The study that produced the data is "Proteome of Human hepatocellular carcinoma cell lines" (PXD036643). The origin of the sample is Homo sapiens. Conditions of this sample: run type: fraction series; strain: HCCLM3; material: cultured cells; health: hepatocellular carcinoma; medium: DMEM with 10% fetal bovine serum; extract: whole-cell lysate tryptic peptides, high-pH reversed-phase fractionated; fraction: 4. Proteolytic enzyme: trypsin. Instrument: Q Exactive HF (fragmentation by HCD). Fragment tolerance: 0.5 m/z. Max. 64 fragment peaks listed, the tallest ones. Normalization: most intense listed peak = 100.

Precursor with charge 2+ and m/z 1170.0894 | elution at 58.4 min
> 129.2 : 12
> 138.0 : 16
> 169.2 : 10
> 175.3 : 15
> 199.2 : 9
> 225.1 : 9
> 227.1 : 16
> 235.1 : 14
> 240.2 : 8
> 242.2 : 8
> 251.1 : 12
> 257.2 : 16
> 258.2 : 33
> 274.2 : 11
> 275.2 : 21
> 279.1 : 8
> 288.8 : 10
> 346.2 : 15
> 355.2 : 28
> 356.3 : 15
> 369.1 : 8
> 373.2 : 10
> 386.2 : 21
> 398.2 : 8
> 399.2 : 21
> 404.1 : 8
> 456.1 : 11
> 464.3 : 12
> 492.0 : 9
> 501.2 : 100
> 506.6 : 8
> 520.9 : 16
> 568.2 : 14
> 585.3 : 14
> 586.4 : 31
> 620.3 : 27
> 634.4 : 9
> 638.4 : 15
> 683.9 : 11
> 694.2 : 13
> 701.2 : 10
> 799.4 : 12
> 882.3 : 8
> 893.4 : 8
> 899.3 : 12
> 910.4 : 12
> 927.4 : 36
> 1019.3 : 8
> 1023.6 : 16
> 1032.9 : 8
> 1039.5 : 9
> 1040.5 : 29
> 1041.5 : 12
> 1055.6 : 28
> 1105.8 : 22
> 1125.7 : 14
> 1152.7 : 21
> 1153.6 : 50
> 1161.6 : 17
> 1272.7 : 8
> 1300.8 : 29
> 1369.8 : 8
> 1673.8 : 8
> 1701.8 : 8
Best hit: RIEGEVNEILFC[Carbamidomethyl]QLHPEQK
Conf.: confident
Other candidates: -
PTMs: carbamidomethylation on C12; Elemental formula: C102H163N29O32S; Calculated mass: 2338.1740 Da; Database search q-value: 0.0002; Protein: eEF1A lysine and N-terminal methyltransferase (METTL13, Q8N6R0); Residues: 641-659; Species: Homo sapiens; Measured neutral mass: 2338.164 Da; Residues whose order the peaks leave open: R1-E3, G4-E5, V6-E8, C12-L14, Q18-K19
Ion assignments: y4 = 501.2, b10 = 1153.6, b8 = 927.4, y2-NH3 = 258.2, b9 = 1040.5, b11 = 1300.8, y5-H2O = 620.3, y2 = 275.2, b3 = 399.2, y3-H2O = 386.2, b9-NH3 = 1023.6, b9(2+) = 520.9, y2-H2O = 257.2, y5 = 638.4, a10 = 1125.7, b5 = 585.3, b5-NH3 = 568.2, b9 13C = 1041.5, b8-NH3 = 910.4, y8 = 1039.5, y3 = 404.1, b14 = 1701.8, a11 = 1272.7, b17(2+) = 1032.9, a2 = 242.2, a14 = 1673.8